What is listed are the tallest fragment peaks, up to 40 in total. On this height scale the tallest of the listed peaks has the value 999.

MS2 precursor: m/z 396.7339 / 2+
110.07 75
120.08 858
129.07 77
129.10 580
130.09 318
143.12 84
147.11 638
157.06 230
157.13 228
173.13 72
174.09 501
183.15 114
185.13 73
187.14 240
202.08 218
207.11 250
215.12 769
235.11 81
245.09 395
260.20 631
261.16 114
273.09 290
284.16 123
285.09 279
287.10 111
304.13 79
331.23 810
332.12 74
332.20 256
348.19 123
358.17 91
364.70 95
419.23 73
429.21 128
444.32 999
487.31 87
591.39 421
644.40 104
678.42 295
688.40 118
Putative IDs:
#1 NSFLALK - 99%
Modified residues: none | Chemical formula: C37H61N9O10 | Precursor mass error: -1.1 ppm | Matched intensity: 68% | Bond coverage: 6 of 6 | Neutral mass: 791.453 Da | Order not fixed by the main ion series: none
Fragment annotation: immonium F at 120.08; y(1)-H2O at 129.10; y(1)-NH3 at 130.09; y(1) at 147.11; int LA-CO at 157.13; a(2) at 174.09; int LA at 185.13; b(2) at 202.08; int SF-CO at 207.11; int SF at 235.11; y(2) at 260.20; int FL at 261.16; y(3) at 331.23; b(3)-NH3 at 332.12; int FLA at 332.20; int SFL at 348.19; int SFLA at 419.23; y(4) at 444.32; y(5) at 591.39; y(6) at 678.42

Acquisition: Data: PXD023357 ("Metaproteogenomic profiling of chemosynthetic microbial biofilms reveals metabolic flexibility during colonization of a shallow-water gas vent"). Conditions of this sample: organism: microbial mat metagenome (Epsilon- and Gammaproteobacteria); material: filamentous microbial biofilm; setting: shallow-water marine gas vent, about 3 m depth; extract: total protein, Laemmli buffer and urea, in-gel trypsin digest; method: label-free nanoLC-MS/MS, C18, Q Exactive HF, data-dependent acquisition. The sample was digested using trypsin.